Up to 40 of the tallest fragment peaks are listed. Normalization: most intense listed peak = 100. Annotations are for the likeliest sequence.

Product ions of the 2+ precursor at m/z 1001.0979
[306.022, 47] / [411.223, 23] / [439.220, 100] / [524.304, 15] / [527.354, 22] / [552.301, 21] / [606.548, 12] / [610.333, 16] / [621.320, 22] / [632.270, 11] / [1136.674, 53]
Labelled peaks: 527.354 (y5); 1136.674 (y10); 439.220 (b4); 552.301 (b5 +I); 621.320 (b6-18); 411.223 (a4); 524.304 (a5); 610.333 (internal PYVLH)
ID: (-17.03)-QDLVISLLPYVLHPLVAK - 60%
Neutral mass: 2000.181 Da

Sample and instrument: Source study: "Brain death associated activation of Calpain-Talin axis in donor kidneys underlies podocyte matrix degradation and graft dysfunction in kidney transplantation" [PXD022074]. Organism of origin: Homo sapiens. For digestion, trypsin was used. The data come from Q Exactive HF.